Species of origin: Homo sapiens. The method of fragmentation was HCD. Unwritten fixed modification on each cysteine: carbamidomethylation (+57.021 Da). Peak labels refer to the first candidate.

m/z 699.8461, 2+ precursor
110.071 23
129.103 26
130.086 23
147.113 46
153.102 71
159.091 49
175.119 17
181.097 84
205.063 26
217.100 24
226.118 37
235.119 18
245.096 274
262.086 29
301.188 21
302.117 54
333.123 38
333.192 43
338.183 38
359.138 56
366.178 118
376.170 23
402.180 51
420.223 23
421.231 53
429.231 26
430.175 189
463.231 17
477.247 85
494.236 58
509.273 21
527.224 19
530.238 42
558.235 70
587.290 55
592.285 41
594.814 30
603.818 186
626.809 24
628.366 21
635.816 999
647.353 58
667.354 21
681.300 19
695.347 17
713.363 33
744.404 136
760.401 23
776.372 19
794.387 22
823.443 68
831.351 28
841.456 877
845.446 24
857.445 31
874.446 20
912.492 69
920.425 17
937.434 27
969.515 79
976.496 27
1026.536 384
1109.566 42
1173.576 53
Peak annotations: y_1 +K at 147.11; y_2 +W at 333.19; y_3 +S at 420.22; y_4 +G at 477.25; y_6 +GL at 647.35; y_7 +P at 744.40; y_8 +P at 841.46; y_8^2 at 421.23; y_9 +A at 912.49; y_10 +G at 969.52; y_11 +G at 1026.54; y_12 +M[Oxidation] at 1173.58; y_12^2 at 587.29; y_13^2 +P at 635.82; b_3 +GAP at 226.12; b_5 +M[Oxidation]G at 430.18; b_7 +GA at 558.24; y_1-H2O at 129.10; y_1-NH3 at 130.09; y_8-H2O at 823.44; y_13-CH4SO^2 at 603.82; y_13-H2O^2 at 626.81; b_5-CH4SO at 366.18; b_7-CH4SO at 494.24; a_5 at 402.18; a_7 at 530.24; internal M[Oxidation]G at 205.06; internal PM[Oxidation]-CO at 217.10; internal PM[Oxidation] at 245.10; internal M[Oxidation]GG at 262.09; internal PM[Oxidation]G at 302.12; internal M[Oxidation]GGA at 333.12; internal PM[Oxidation]GG at 359.14; internal PPGLGS at 509.27; internal PM[Oxidation]GGAP at 527.22; imm W at 159.09
Peptide: GAPM[Oxidation]GGAPPGLGSWK
P(correct): 0.99
Molecular formula: C62H95N17O18S | Calculated monoisotopic mass: 1397.6762 Da | Error: +1.1 ppm | Intensity explained: 85% | Cleavages seen: 12 of 14 | Protein's organism: Homo sapiens | Residues the ladder does not order: G1-A2, G10-L11